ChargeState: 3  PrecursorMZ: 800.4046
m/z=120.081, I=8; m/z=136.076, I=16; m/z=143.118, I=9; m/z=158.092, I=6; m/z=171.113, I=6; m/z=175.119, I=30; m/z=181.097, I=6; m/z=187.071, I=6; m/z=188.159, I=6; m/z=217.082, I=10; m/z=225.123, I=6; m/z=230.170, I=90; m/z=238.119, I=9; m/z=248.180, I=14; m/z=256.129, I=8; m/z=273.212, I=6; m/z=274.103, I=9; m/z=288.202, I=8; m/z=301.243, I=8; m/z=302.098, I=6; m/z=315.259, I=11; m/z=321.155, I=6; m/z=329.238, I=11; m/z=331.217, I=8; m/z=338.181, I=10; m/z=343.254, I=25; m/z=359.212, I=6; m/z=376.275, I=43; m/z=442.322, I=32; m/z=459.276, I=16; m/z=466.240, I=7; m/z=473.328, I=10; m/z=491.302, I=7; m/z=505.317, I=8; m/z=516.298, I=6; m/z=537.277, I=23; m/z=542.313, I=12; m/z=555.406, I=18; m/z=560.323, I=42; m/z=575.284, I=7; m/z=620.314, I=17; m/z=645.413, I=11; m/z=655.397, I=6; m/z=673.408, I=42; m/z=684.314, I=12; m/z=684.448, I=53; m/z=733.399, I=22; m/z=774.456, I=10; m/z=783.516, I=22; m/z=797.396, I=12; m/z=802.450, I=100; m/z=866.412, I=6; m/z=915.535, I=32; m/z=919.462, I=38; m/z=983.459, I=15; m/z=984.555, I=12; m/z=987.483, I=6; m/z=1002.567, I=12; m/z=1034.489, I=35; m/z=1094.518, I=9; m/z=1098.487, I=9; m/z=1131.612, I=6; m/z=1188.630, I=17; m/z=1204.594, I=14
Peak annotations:
y1: 175.12
y2: 338.18
y3: 466.24
y4: 537.28
y5: 684.31
y6: 797.40
y8: 983.46
y9: 1098.49
b1: 331.22
b2: 459.28
b3: 560.32
b4: 673.41
b5: 802.45
b6: 915.54
b7: 1002.57
b8: 1131.61
b9: 1188.63
y1-NH3: 158.09
y2-NH3: 321.16
y5-CH4SO: 620.31
y6-CH4SO: 733.40
y8-CH4SO: 919.46
y9-CH4SO: 1034.49
y11-CH4SO: 1204.59
b3-H2O: 542.31
b4-H2O: 655.40
b7-H2O: 984.56
a4: 645.41
a5: 774.46
internal GL-CO: 143.12
internal GL: 171.11
internal EG: 187.07
internal SE: 217.08
internal SEG: 274.10
internal DGE: 302.10
Imm-Y: 136.08
cleaved tag: 230.17
Shortlist:
1. [TMT6plex]-TQTIELSEGLDGELM[Oxidation]AQYR (confidence 0.99)
Molecular formula: C99[13C]4H168N25[15N]O37S
Matched intensity: 67%
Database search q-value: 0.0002
Protein match: Nitrilase and fragile histidine triad fusion protein NitFhit (NitFhit, O76464)

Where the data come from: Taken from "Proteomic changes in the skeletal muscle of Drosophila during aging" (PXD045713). Source organism: Drosophila melanogaster. The enzyme used for digestion was trypsin. The peptide ions were fragmented by HCD; the mass spectrometer was Orbitrap Fusion.